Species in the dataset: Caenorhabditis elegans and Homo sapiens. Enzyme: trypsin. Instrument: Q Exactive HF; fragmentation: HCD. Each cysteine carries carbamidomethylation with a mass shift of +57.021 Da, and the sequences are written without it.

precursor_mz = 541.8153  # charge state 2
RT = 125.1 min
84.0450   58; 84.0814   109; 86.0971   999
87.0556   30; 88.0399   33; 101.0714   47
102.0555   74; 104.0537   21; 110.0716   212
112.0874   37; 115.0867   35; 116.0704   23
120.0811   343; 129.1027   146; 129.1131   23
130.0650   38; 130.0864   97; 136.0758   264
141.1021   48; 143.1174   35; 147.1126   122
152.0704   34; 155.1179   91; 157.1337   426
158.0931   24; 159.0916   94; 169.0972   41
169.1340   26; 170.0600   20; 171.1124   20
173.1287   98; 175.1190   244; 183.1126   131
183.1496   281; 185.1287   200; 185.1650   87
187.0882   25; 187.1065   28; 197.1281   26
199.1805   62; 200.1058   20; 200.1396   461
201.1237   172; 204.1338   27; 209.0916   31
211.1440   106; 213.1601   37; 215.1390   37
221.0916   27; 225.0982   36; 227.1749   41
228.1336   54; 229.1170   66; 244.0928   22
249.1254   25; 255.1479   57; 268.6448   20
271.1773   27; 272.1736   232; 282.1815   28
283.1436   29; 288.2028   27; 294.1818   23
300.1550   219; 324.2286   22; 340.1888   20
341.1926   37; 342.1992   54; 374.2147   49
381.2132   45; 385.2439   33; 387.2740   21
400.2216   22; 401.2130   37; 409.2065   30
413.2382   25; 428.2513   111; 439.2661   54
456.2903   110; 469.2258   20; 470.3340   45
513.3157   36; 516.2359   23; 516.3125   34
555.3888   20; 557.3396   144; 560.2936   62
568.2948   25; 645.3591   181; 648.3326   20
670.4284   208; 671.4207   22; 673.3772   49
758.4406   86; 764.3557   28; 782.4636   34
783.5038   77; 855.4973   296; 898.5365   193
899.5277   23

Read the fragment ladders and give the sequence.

With m/z 541.8153 and charge 2+, the precursor has a neutral mass of 1081.616 Da.

The y ions, taken from the C-terminus, build up from water plus a proton (19.018):
y1 175.1190: +156.1012 = R
y2 288.2028: +113.0838 = L/I
y3 387.2740: +99.0712 = V
y4 516.3125: +129.0385 = E
y5 645.3591: +129.0466 = E
y6 758.4406: +113.0815 = L/I
y7 855.4973: +97.0567 = P
What remains between the final y ion and the whole peptide (MH+)? 227.13 = a gap that fits A + R, or L/I + N, or Q + V (order open)

Putting the steps together: [gap 227.13]PLEEVLR. This is not a full sequence. I and L are not distinguished.

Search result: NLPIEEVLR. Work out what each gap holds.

227.13 Da is NL, whose residues add up to 227.127.
Total: 1081.613 Da calculated, 1081.616 Da from the precursor.

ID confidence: secure
Ions assigned: 175.1190 = y1, 288.2028 = y2, 387.2740 = y3, 516.3125 = y4, 645.3591 = y5, 758.4406 = y6, 855.4973 = y7, 428.2513 = y7 2+, 228.1336 = b2, 158.0931 = y1-NH3, 271.1773 = y2-NH3, 87.0556 = a1, 200.1396 = a2, 324.2286 = int LPI, 340.1888 = int PIE, 469.2258 = int PIEE, 568.2948 = int PIEEV, 84.0450 = immonium E-H2O, 86.0971 = immonium L/I, 102.0555 = immonium E, 112.0874 = immonium R-NH3, 129.1131 = immonium R